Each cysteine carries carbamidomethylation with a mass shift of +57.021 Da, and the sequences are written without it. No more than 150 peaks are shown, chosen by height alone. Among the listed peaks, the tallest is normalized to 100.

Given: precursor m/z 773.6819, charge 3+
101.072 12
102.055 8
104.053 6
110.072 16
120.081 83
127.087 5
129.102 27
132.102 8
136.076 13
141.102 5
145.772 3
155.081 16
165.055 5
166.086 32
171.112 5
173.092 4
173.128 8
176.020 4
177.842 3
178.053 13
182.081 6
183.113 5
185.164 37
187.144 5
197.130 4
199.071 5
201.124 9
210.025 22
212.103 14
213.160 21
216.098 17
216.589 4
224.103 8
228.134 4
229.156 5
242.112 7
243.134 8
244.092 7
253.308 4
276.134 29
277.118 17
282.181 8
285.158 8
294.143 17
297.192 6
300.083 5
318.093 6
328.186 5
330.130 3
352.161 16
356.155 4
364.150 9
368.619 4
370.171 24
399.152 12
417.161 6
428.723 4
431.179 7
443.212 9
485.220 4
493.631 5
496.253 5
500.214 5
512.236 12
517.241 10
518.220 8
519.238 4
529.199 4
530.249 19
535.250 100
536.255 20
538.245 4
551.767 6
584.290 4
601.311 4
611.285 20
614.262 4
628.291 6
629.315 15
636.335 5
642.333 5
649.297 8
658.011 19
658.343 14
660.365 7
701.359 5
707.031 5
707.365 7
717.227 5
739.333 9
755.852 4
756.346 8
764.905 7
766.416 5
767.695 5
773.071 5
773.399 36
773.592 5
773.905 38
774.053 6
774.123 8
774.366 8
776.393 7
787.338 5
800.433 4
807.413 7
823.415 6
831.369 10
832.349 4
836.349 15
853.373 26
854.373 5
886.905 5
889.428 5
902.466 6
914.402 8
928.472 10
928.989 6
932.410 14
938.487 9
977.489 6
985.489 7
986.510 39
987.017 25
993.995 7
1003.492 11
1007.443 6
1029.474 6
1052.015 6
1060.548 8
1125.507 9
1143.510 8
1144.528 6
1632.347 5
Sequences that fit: {"LVDDSVSDTPGGLGNDQNPGSQF": 0.99}
PTMs: none | Elemental formula: C96H147N27O40 | Theoretical neutral mass: 2318.0299 Da | Cleavages seen: 13 of 22 | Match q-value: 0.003 | Source protein: Mitochondrial carrier homolog 1 (MTCH1, Q9NZJ7) | Species: Homo sapiens | Order not shown by the fragments: L1-V2, S7-D8, L13-Q17, P19-S21
Annotation: 101.072 = Q immonium | 120.081 = F immonium | 166.086 = y1 | 185.164 = a2 | 212.103 = int. PGG | 213.160 = b2 | 224.103 = int. PGS-18 | 228.134 = int. GGL | 242.112 = int. PGS | 276.134 = y2-18 | 277.118 = y2-17 | 285.158 = int. LGN | 294.143 = y2 | 300.083 = int. DDS-18 | 318.093 = int. DDS | 328.186 = b3 | 330.130 = int. VDD | 356.155 = int. NPGS | 364.150 = y3-17 | 370.171 = int. PGSQ | 417.161 = int. VDDS | 443.212 = b4 | 496.253 = int. PGGLGN | 512.236 = b5-18 | 517.241 = y5-18 | 518.220 = y5-17 | 530.249 = b5 | 535.250 = y5 | 536.255 = y5 iso1 | 629.315 = b6 | 649.297 = y6 | 831.369 = b8 | 914.402 = b9-18 | 932.410 = b9 | 1029.474 = b10 | 1125.507 = b12-18 | 1143.510 = b12

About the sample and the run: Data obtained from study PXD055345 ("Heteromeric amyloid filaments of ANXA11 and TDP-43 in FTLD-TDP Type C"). Organism: Homo sapiens. Sample conditions: material: prefrontal cortex, sarkosyl-insoluble filament extract; clinical group: FTLD-TDP type C; extract: sarkosyl-insoluble, chymotrypsin digest; fraction: 1. The proteins had been digested by chymotrypsin. Instrument = Q Exactive Plus; fragmentation = HCD.